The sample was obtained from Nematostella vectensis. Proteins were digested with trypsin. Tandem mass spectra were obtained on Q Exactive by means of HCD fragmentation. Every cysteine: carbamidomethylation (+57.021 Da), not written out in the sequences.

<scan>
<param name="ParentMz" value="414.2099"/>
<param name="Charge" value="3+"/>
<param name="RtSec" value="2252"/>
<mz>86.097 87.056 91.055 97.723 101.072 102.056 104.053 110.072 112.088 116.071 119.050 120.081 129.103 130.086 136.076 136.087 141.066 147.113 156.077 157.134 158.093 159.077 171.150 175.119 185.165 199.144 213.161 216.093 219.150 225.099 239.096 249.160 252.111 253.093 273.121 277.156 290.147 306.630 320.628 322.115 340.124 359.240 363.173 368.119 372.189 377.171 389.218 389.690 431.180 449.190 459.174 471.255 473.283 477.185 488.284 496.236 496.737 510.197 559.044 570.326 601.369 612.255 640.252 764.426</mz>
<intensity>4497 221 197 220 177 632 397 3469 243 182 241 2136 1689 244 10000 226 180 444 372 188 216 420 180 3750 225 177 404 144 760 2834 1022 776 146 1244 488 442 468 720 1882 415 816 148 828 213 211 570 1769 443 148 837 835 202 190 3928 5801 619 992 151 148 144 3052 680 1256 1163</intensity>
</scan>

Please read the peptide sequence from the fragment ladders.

The precursor has m/z 414.2099 and charge 3+, which gives a neutral mass of 1239.608 Da.

For the y series, read from the C-terminus and start from water plus a proton (19.018):
y1 175.119: +156.101 = R
y2 290.147: +115.028 = D
y3 389.218: +99.071 = V
y4 488.284: +99.066 = V
y5 601.369: +113.085 = L/I
y6 764.426: +163.057 = Y
Interval from the last y ion to the full peptide (MH+): 476.19 = a stretch of undetermined residues

b ions: N-terminus first, starting mass one proton (1.007):
b2 253.093: +252.086 = a gap that fits D + H (order open)
b3 340.124: +87.031 = S
b4 477.185: +137.061 = H
b5 640.252: +163.067 = Y

That gives [252.086]SHYLVVDR; these steps do not settle the rest. Each L may be isoleucine.

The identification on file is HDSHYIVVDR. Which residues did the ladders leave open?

HD weighs 252.086, for the gap of 252.086.
Calculated mass 1239.600 Da; observed 1239.608 Da.

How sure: almost certain
Annotation: 175.119: y1, 290.147: y2, 389.218: y3, 488.284: y4, 601.369: y5, 764.426: y6, 253.093: b2, 340.124: b3, 477.185: b4, 239.096: b4++, 640.252: b5, 320.628: b5++, 377.171: b6++, 158.093: y1-NH3, 273.121: y2-NH3, 372.189: y3-NH3, 471.255: y4-NH3, 322.115: b3-H2O, 459.174: b4-H2O, 225.099: a2, 449.190: a4, 612.255: a5, 171.150: int. VV-CO, 185.165: int. IV-CO, 199.144: int. VV, 213.161: int. IV, 249.160: int. YI-CO, 277.156: int. YI, 86.097: imm(L/I), 110.072: imm(H), 112.088: imm(R-NH3), 136.076: imm(Y)